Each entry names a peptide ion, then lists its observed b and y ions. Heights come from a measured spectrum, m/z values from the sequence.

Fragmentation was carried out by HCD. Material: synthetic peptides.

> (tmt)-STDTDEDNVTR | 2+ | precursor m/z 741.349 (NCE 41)
- 175.12, 62 y1+
- 276.17, 19 y2+
- 317.20, 18 b1+
- 418.25, 13 b2+
- 489.28, 100 y4+
- 533.28, 56 b3+
- 604.30, 15 y5+
- 634.32, 12 b4+
- 733.35, 49 y6+
- 749.35, 66 b5+
- 878.39, 14 b6+
- 949.42, 41 y8+
- 993.42, 58 b7+
- 1107.46, 29 b8+

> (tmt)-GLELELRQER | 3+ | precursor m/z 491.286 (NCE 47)
- 175.12, 73 y1+
- 287.19, 42 b1+
- 294.66, 3 y4++
- 304.16, 10 y2+
- 351.21, 34 y5++
- 400.28, 66 b2+
- 415.73, 1 y6++
- 432.22, 26 y3+
- 472.27, 7 y7++
- 520.82, 3 b7++
- 529.32, 100 b3+
- 536.79, 2 y8++
- 593.33, 1 y9++
- 642.40, 19 b4+
- 771.45, 12 b5+

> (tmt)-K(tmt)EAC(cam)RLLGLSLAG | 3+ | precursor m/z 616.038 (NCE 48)
- 147.08, 100 y2+
- 294.22, 20 b1++
- 358.74, 45 b2++
- 394.26, 35 b3++
- 460.28, 27 y5+
- 474.27, 50 b4++
- 530.30, 55 y10++
- 552.32, 52 b5++
- 608.87, 20 b6++
- 630.38, 8 y7+
- 665.41, 30 b7++
- 693.92, 80 b8++
- 716.47, 15 b2+
- 750.46, 22 b9++
- 787.51, 8 b3+
- 793.98, 5 b10++
- 947.54, 8 b4+
- 1059.60, 5 y10+
- 1386.83, 12 b8+

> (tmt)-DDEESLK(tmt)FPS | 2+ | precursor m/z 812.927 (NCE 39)
- 203.10, 45 y2+
- 345.20, 58 b1+
- 350.17, 7 y3+
- 460.22, 100 b2+
- 589.27, 33 b3+
- 638.35, 82 b7++
- 707.43, 13 y4+
- 711.88, 24 b8++
- 718.31, 44 b4+
- 805.34, 55 b5+
- 820.51, 4 y5+
- 907.55, 5 y6+
- 918.43, 27 b6+
- 1036.59, 2 y7+
- 1165.63, 5 y8+
- 1275.68, 2 b7+
- 1280.66, 2 y9+

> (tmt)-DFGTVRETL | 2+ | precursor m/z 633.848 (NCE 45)
- 132.10, 18 y1+
- 233.15, 18 y2+
- 345.20, 100 b1+
- 362.19, 2 y3+
- 453.26, 21 b6++
- 492.27, 29 b2+
- 517.78, 5 b7++
- 518.29, 12 y4+
- 549.29, 65 b3+
- 568.30, 4 b8++
- 617.36, 5 y5+
- 650.33, 93 b4+
- 749.40, 21 b5+
- 775.43, 6 y7+
- 905.50, 4 b6+
- 922.50, 47 y8+

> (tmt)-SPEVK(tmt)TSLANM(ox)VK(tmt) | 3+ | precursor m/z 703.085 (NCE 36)
- 317.20, 100 b1+
- 376.28, 61 y1+
- 475.34, 30 y2+
- 500.32, 26 b5++
- 543.30, 26 b3+
- 550.84, 22 b6++
- 594.36, 48 b7++
- 622.38, 9 y3+
- 642.37, 17 b4+
- 650.90, 52 b8++
- 686.42, 52 b9++
- 733.44, 4 y9++
- 736.42, 13 y4+
- 743.44, 87 b10++
- 782.98, 4 y10++
- 816.96, 13 b11++
- 866.49, 9 b12++
- 896.03, 30 y12++
- 920.54, 9 y6+
- 1007.58, 4 y7+
- 1108.62, 4 y8+